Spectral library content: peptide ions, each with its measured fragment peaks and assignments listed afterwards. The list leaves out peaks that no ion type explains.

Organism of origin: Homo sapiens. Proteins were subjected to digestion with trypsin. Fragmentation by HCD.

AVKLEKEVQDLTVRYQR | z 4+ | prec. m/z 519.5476
(143.118, 62)[a2] (171.113, 12)[b2] (175.119, 11)[y1] (183.114, 3)[TV-18 internal] (201.124, 3)[TV internal] (215.139, 4)[LT internal]
(228.133, 2)[VQ internal] (243.135, 2)[LE internal] (353.219, 2)[KLE-18 internal] (371.230, 5)[KLE internal] (387.188, 2)[EKE internal] (411.731, 3)[y6^2+]
(466.245, 2)[y3] (468.276, 43)[y7^2+] (477.020, 29)[y15^4+] (477.272, 33)[y15^4+ isotope] (499.324, 3)[KLEK internal] (500.272, 4)[LEKE internal]
(512.286, 20)[y12^3+] (515.294, 10)[precursor-17^4+] (525.790, 37)[y8^2+] (541.334, 3)[b5] (555.298, 11)[y13^3+] (581.306, 14)[y9-17^2+]
(589.820, 54)[y9^2+] (592.992, 38)[y14^3+] (605.313, 3)[y4-17] (635.692, 100)[y15^3+] (639.352, 40)[y10^2+] (694.871, 7)[y11-18^2+]
(703.875, 40)[y11^2+] (767.922, 31)[y12^2+] (805.429, 4)[y6-17] (823.439, 4)[y13-18^2+] (832.445, 29)[y13^2+] (888.981, 10)[y14^2+]
(889.481, 15)[y14^2+ isotope]
Assignment confidence: confident, 99%

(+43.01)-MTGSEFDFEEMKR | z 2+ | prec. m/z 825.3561
(120.082, 10)[F immonium] (147.060, 18)[a1] (175.056, 40)[b1] (175.121, 46)[y1] (217.084, 14)[SE internal] (246.112, 8)[TGS internal]
(258.091, 10)[b2-18] (274.104, 9)[GSE internal] (276.102, 8)[b2] (303.216, 8)[y2] (315.115, 39)[b3-18] (333.122, 9)[b3]
(420.211, 10)[y6^2+] (434.257, 13)[y3] (563.302, 20)[y4] (659.299, 18)[y10^2+] (687.808, 21)[y11^2+] (692.346, 15)[y5]
(729.329, 12)[y12-18^2+] (738.337, 100)[y12^2+] (816.355, 14)[precursor-18^2+] (816.853, 18)[precursor-17^2+] (839.416, 59)[y6] (954.447, 73)[y7]
(1101.524, 90)[y8] (1230.553, 42)[y9] (1317.587, 36)[y10] (1374.605, 54)[y11] (1475.668, 40)[y12]
Assignment confidence: confident, 99%